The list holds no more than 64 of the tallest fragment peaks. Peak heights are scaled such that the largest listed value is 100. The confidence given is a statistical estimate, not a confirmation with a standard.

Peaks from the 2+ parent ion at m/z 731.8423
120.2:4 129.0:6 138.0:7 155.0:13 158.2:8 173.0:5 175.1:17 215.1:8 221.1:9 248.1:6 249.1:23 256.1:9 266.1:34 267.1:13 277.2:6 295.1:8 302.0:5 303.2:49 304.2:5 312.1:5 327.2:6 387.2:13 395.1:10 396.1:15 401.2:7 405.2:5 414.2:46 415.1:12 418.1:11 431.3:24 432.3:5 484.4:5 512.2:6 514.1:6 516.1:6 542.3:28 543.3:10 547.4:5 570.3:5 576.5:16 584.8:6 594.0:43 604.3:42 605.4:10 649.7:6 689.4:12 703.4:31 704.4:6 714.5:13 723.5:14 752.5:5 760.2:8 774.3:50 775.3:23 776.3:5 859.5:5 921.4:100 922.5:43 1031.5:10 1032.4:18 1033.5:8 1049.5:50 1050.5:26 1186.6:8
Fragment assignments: y1-NH3 158.2, y1 175.1, y2-NH3 215.1, a2 249.1, b2 277.2, y3 303.2, b3-H2O 396.1, y4-NH3 401.2, b3 414.2, b3 isotope 415.1, b4 542.3, b4 isotope 543.3, y5 547.4, y11-H2O++ 584.8, y11++ 594.0, y6 604.3, y6 isotope 605.4, b5 689.4, y7 703.4, y7 isotope 704.4, b6 760.2, y8 774.3, y8 isotope 775.3, b7 859.5, y9 921.4, y9 isotope 922.5, y10-H2O 1031.5, y10-NH3 1032.4, y10-NH3 isotope 1033.5, y10 1049.5, y10 isotope 1050.5, y11 1186.6
Putative peptide: FEHQFAVGEDAGR (high)
Molecular formula: C64H91N19O21 | Precursor error: +4.3 ppm | Explained intensity: 72% | Precursor neutral mass: 1461.670 Da | Residues the ladder does not order: F1-E2, E9-D10, A11-G12

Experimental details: The sample under study is from Sus scrofa domesticus. Protease used: trypsin. Instrument: Orbitrap Fusion; fragmentation: HCD. Fragment masses are of low resolution, good to about 0.5 m/z.